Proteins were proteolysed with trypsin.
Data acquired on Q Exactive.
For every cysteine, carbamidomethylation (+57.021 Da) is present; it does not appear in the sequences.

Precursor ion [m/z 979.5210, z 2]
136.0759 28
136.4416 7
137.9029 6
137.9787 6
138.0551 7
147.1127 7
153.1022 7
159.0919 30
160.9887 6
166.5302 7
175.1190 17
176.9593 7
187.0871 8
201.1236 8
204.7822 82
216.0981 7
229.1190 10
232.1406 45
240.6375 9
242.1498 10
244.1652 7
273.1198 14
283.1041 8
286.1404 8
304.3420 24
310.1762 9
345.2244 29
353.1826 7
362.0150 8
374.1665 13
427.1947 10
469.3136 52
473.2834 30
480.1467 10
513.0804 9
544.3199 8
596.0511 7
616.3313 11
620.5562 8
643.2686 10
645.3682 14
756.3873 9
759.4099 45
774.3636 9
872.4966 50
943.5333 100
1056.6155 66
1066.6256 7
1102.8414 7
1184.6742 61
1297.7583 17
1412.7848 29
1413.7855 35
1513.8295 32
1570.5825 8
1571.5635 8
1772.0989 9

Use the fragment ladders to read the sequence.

Precursor m/z = 979.5210, charge = 2+, neutral mass = 1957.027 Da.

Beginning at water plus a proton (19.018), read the y ions from the C-terminus:
y1 175.1190: +156.1012 = R
y2 232.1406: +57.0216 = G
y3 345.2244: +113.0838 = L/I
y4 473.2834: +128.0590 = Q
y5 544.3199: +71.0365 = A
y6 645.3682: +101.0483 = T
y7 759.4099: +114.0417 = N
y8 872.4966: +113.0867 = L/I
y9 943.5333: +71.0367 = A
y10 1056.6155: +113.0822 = L/I
y11 1184.6742: +128.0587 = Q
y12 1297.7583: +113.0841 = L/I
y13 1412.7848: +115.0265 = D
y14 1513.8295: +101.0447 = T
Step from the last y ion to MH+: 444.21 = a gap of unknown composition

Combined: {444.21}TDLQLALNTAQLGR. These steps give only the mass of each gap. L is written for L/I.

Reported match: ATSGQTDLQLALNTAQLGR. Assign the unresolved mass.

444.21 Da is ATSGQ, whose residues add up to 444.197.
Calculated mass 1957.023 Da; observed 1957.027 Da.

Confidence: almost certain, 99%
Marked peaks: 175.1190 is y1, 232.1406 is y2, 345.2244 is y3, 473.2834 is y4, 544.3199 is y5, 645.3682 is y6, 759.4099 is y7, 872.4966 is y8, 943.5333 is y9, 1056.6155 is y10, 1184.6742 is y11, 1297.7583 is y12, 1412.7848 is y13, 1513.8295 is y14, 774.3636 is b8, 427.1947 is b5-H2O, 643.2686 is b7-H2O, 201.1236 is int DL-CO, 216.0981 is int NT, 229.1190 is int DL, 242.1498 is int LQ, 273.1198 is int SGQ, 374.1665 is int TSGQ, 1413.7855 is y13 M+1